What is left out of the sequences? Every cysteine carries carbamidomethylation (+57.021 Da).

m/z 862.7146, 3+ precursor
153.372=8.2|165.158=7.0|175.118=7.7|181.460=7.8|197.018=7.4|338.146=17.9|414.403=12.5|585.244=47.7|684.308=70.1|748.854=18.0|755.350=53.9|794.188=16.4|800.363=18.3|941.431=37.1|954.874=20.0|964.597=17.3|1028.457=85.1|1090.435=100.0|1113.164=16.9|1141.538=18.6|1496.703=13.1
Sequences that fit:
1. SFGHLCCVEPGNSLSWAVSCYR - 90%
Modifications: only the fixed ones
Chemical formula: C111H164N32O34S3
Theoretical neutral mass: 2585.1250 Da
Precursor neutral mass: 2585.122 Da
Peak identities:
y1	175.118
y4	585.244
y5	684.308
y13++	748.854
y6	755.350
y7	941.431
y8	1028.457
b9	1090.435
y9	1141.538
y13	1496.703

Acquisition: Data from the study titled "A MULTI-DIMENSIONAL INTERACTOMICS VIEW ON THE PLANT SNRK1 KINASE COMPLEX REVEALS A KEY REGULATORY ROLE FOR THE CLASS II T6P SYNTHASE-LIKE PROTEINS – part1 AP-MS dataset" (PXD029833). The sample was obtained from Arabidopsis thaliana. Protease used: trypsin.